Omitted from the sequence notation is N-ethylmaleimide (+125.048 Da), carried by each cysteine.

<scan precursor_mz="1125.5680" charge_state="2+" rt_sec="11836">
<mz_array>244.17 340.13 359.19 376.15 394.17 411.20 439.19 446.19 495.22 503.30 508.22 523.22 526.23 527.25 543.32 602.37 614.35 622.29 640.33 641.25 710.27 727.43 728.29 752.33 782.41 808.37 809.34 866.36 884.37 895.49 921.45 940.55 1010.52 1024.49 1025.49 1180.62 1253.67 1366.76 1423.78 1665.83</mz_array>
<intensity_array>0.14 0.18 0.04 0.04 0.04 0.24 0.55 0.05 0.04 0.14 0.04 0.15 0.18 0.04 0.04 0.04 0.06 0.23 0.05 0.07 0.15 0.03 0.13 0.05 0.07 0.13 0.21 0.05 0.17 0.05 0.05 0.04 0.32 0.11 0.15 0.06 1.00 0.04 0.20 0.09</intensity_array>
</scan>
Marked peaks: y2 (244.17); b4 (340.13); y3 (359.19); a5 (411.20); b5 (439.19); b6-H2O (508.22); b6 (526.23); PSEGGV internal (527.25); y5 (543.32); y6 (614.35); b7 (641.25); b8-H2O (710.27); y7 (727.43); b8 (728.29); b9-H2O (809.34); b10-H2O (866.36); b10 (884.37); y10 (940.55); y13 (1253.67); y14 (1366.76); y15 (1423.78)
Putative IDs:
- AN(-nh3)GNVSDSVGIPSEGGVIAAIDPK (prob. 0.35)
- ANGN(-nh3)VSDSVGIPSEGGVIAAIDPK (prob. 0.35)
- another sequence or form (prob. 0.30)
The doubt is over which residue is modified.

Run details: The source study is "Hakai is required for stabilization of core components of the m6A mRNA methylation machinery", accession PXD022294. The sample analysed here came from Drosophila melanogaster. The digest was prepared with trypsin. Spectra from Q Exactive Plus, fragmentation method HCD.